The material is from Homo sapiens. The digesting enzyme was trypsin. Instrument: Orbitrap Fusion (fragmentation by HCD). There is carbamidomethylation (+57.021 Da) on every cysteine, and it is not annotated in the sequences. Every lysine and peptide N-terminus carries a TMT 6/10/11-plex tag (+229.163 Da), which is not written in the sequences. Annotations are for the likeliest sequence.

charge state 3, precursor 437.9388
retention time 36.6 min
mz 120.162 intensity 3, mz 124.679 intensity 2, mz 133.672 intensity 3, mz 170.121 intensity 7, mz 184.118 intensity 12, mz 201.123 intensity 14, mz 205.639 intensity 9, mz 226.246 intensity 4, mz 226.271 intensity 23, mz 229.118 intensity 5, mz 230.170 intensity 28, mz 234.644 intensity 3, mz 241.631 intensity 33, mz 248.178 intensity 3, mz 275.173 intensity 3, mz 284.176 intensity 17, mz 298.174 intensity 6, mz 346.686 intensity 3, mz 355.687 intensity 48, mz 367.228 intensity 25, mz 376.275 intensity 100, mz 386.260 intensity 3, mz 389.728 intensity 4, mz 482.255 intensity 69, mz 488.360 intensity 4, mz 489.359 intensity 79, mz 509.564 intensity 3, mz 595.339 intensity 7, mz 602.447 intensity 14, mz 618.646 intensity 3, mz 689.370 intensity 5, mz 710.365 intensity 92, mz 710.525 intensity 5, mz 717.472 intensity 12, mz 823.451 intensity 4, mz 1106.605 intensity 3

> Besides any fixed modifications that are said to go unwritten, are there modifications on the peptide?
Nope.

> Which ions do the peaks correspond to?
y1+: 376.275
b4+: 710.365
y2+: 489.359
b2+: 482.255
b4++: 355.687
b2++: 241.631
whole tag: 230.170
b1+: 367.228
internal DL-CO: 201.123
y3+: 602.447
b1++: 184.118
y4+: 717.472
b3+: 595.339
b3++: 298.174
internal DL: 229.118
b5+: 823.451
b4-H2O++: 346.686

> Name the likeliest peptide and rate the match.
HDLDIIK 99%